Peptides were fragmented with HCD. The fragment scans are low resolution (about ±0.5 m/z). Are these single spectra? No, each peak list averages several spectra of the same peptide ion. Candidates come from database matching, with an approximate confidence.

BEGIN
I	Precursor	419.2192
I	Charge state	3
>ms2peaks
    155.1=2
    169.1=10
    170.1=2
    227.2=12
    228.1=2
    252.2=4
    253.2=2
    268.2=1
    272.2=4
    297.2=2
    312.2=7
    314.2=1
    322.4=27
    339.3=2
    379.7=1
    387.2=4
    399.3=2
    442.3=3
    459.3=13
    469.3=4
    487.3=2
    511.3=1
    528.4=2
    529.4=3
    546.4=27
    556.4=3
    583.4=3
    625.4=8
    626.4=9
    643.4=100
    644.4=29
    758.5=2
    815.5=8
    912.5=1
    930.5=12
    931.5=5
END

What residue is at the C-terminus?
Arginine, R.

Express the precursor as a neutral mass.
(m/z − 1.00728) × 3 = 1254.636 Da.

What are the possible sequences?
LLVDGDPSFHR
Match probability: 99%

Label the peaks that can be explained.
y5 at 643.4 | y5 isotope at 644.4 | y4 at 546.4 | y5(2+) at 322.4 | y3 at 459.3 | y8 at 930.5 | b2 at 227.2 | y5-17 at 626.4 | y5-18 at 625.4 | y7 at 815.5 | y2 at 312.2 | y8 isotope at 931.5 | y3-17 at 442.3 | y4-17 at 529.4 | y4-18 at 528.4 | y6 at 758.5

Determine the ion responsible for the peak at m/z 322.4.
m/z 322.4 is labelled y5(2+), which refers to the last 5 residues (PSFHR), charge 2+.

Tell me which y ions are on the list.
y2, y3, y4, y5, y6, y7 and y8.